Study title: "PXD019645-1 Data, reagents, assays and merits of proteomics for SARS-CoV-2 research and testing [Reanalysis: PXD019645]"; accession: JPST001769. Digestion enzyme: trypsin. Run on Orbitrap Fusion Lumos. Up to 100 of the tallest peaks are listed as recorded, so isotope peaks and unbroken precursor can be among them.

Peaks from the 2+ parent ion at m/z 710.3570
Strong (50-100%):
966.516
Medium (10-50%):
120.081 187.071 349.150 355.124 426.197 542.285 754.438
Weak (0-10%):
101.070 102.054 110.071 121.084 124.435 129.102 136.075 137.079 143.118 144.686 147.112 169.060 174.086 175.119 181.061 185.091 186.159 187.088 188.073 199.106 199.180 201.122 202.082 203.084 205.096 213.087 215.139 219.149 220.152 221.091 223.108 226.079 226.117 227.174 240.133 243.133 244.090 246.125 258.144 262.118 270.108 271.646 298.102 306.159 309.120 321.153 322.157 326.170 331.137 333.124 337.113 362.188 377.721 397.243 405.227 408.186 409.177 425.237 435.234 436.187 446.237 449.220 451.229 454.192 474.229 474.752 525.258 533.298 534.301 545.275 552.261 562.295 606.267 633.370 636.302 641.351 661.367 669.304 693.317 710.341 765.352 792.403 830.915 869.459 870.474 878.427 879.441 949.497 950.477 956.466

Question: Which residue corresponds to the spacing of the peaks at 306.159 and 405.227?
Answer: Observed difference: 99.068. Matching residue: valine (V). Residue mass: 99.068.

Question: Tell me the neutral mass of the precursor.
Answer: That works out to 1418.699 Da: (m/z − 1.00728) × 2.

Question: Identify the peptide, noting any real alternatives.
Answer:
- [-17.0265]-QGEGVPDLVHVMR (confidence 99%)

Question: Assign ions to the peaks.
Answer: 101.070 -> imm. Q | 102.054 -> imm. E | 110.071 -> imm. H | 169.060 -> b2 | 175.119 -> y1 | 185.091 -> PD-CO internal | 187.071 -> GE internal | 188.073 -> GE internal isotope | 213.087 -> PD internal | 226.079 -> GEG-H2O internal | 244.090 -> GEG internal | 270.108 -> a3 | 298.102 -> b3 | 306.159 -> y2 | 326.170 -> PDL internal | 337.113 -> b4-H2O | 355.124 -> b4 | 377.721 -> y6^2 | 405.227 -> y3 | 425.237 -> VPDL internal | 426.197 -> a5 | 435.234 -> y7^2 | 454.192 -> b5 | 474.752 -> y8-H2O^2 | 525.258 -> y4-NH3 | 533.298 -> y9^2 | 542.285 -> y4 | 562.295 -> PDLVH internal | 641.351 -> y5 | 661.367 -> PDLVHV internal | 754.438 -> y6 | 869.459 -> y7 | 878.427 -> b9 | 949.497 -> y8-NH3 | 966.516 -> y8

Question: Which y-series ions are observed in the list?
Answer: y1, y2, y3, y4, y5, y6, y7, y8 and y9.

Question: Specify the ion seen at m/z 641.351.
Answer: Identity of m/z 641.351: y5 - the last 5 residues (VHVMR), charge 1+.

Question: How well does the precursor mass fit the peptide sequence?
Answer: Calculation gives m/z 710.3561, hence an error of +1.3 ppm.